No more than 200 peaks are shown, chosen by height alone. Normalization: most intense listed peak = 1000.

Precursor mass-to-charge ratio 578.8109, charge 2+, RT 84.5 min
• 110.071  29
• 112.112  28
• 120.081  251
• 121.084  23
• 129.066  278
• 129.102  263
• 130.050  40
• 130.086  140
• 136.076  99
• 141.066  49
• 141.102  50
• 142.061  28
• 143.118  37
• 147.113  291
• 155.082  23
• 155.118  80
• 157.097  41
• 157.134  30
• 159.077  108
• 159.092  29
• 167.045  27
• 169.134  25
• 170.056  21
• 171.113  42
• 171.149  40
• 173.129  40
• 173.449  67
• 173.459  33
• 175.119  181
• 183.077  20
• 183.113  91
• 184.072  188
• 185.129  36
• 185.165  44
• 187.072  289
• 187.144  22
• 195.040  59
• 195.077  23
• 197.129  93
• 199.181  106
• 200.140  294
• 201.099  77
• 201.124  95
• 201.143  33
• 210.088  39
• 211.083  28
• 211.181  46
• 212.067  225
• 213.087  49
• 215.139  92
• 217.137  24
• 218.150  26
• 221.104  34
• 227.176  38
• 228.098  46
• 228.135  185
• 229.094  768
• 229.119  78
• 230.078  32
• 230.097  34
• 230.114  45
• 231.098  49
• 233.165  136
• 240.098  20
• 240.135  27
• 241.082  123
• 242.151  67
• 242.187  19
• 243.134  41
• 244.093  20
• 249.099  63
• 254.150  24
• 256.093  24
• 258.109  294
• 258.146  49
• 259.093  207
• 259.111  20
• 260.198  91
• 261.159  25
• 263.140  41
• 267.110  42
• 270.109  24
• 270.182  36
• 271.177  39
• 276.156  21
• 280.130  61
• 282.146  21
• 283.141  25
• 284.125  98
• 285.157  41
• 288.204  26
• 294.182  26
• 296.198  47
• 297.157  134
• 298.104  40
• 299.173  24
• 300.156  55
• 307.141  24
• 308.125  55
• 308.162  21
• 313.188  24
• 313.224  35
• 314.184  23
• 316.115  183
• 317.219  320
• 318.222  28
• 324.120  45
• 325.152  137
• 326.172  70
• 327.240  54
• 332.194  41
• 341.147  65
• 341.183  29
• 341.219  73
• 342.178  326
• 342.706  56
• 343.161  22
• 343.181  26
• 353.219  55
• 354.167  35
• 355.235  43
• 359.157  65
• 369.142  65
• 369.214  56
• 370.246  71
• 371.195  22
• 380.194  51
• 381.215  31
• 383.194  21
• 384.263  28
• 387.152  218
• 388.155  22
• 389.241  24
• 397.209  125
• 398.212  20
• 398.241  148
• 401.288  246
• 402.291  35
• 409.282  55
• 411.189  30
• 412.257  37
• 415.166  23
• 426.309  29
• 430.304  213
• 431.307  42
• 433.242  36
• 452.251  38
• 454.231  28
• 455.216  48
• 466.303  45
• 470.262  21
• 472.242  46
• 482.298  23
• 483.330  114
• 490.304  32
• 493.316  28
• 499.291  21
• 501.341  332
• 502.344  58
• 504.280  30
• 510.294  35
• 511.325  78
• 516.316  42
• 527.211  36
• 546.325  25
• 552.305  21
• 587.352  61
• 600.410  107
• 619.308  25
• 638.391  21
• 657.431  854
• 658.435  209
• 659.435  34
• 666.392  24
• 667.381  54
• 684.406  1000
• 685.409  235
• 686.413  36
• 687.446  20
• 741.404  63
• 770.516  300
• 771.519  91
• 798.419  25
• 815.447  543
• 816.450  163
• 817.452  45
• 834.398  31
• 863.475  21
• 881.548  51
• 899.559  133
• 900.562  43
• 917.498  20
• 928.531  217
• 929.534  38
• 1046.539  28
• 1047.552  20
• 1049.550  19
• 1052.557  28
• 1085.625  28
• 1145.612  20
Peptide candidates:
#1 NNIMPADLIR - 0.99
Modified residues: none
Formula: C49H85N15O15S
Calculated monoisotopic mass: 1155.6070 Da
Cleavages seen: 8 of 9
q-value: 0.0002
Taxon: Fusobacterium nucleatum
Order not fixed by the main ion series: none
Assigned peaks: 175.119 = y1; 288.204 = y2; 401.288 = y3; 516.316 = y4; 587.352 = y5; 294.182 = y5++; 684.406 = y6; 342.706 = y6++; 815.447 = y7; 928.531 = y8; 229.094 = b2; 342.178 = b3; 271.177 = y2-NH3; 384.263 = y3-NH3; 499.291 = y4-NH3; 666.392 = y6-H2O; 667.381 = y6-NH3; 798.419 = y7-NH3; 211.083 = b2-H2O; 212.067 = b2-NH3; 325.152 = b3-NH3; 201.099 = a2; 314.184 = a3; 284.125 = PAD internal; 300.156 = ADL internal; 397.209 = PADL internal; 415.166 = MPAD internal; 510.294 = PADLI internal; 230.097 = b2 M+1; 343.181 = b3 M+1; 398.212 = PADL internal M+1; 402.291 = y3 M+1; 685.409 = y6 M+1; 686.413 = y6 M+2; 816.450 = y7 M+1; 817.452 = y7 M+2; 929.534 = y8 M+1
Likely interfering peptide: AGEEIGVALGIK [z=2] - 129.066 = b2; 147.113 = y1; 258.109 = b3; 260.198 = y2; 317.219 = y3; 387.152 = b4; 430.304 = y4; 501.341 = y5; 600.410 = y6; 657.431 = y7; 770.516 = y8; 899.559 = y9; 1085.625 = y11

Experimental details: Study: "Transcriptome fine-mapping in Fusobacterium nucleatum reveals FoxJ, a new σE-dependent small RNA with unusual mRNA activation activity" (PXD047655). Taxonomy: Fusobacterium nucleatum subsp. nucleatum ATCC 23726. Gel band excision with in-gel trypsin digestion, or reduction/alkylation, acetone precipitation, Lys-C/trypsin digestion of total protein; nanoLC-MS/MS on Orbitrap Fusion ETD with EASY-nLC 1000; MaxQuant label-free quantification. Enzyme: trypsin. Peptides were fragmented with HCD and the spectra were recorded on Orbitrap Fusion.